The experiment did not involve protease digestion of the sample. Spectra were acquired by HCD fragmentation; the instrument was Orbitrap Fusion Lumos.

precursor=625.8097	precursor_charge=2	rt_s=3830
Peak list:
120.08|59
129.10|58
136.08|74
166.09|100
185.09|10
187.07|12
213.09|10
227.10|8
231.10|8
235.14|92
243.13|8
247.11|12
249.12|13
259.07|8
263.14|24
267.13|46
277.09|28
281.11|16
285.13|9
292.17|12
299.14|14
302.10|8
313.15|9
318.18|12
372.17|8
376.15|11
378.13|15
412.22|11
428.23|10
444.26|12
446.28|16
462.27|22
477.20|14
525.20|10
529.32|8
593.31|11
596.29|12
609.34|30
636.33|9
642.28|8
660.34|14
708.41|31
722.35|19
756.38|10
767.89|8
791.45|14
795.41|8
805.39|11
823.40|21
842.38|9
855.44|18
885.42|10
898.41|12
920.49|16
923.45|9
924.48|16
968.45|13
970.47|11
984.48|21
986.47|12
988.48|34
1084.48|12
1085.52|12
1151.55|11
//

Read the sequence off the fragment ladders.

The precursor appears at m/z 625.8097 with charge 2+; its neutral mass is 1249.605 Da.

For the y series, read from the C-terminus and start from water plus a proton (19.018):
y1 166.09: +147.07 = F
y2 267.13: +101.04 = T
y? 642.28: +375.15 = residues left unassigned
y? 988.48: +346.20 = residues left unassigned
y? 1151.55: +163.07 = Y
Subtracting the last y ion from MH+: 99.06 = V

Start at 1.007 (a proton) and follow the b series from the N-terminus:
b2 263.14: +262.13 = possibly V + Y (order not shown)
b4 462.27: +199.13 = possibly A + K (order not shown)
b5 609.34: +147.07 = F
b6 708.41: +99.07 = V
b7 855.44: +147.03 = M(+15.99)
b8 984.48: +129.04 = E
Last b ion to whole peptide (MH+, less water): 248.12 = possibly F + T (order not shown)

What the steps support is VY{199.13}FVM[Oxidation]ETF; they leave the rest open.

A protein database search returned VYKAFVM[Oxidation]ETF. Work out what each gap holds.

KA accounts for the 199.13 gap (calc. 199.132).
The whole peptide comes to 1249.605 Da, against 1249.605 measured.

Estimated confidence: 99%
Peak assignments: immonium F = 120.08, immonium Y = 136.08, y1 = 166.09, internal ET-H2O = 213.09, internal ET = 231.10, a2 = 235.14, internal VM[Oxidation] = 247.11, y2-H2O = 249.12, internal M[Oxidation]E-H2O = 259.07, b2 = 263.14, y2 = 267.13, internal M[Oxidation]E = 277.09, internal YK = 292.17, internal AFV = 318.18, internal VM[Oxidation]E = 376.15, internal M[Oxidation]ET = 378.13, b7 2+ = 428.23, b4-H2O = 444.26, internal KAFV = 446.28, b4 = 462.27, internal VM[Oxidation]ET = 477.20, y4-H2O = 525.20, b5 = 609.34, y5 = 642.28, b6 = 708.41, b7-CH4SO = 791.45, y7-H2O = 842.38, b7 = 855.44, b8-CH4SO = 920.49, y8-CH4SO = 924.48, y8-H2O = 970.47, b8 = 984.48, y8 = 988.48, y9 = 1151.55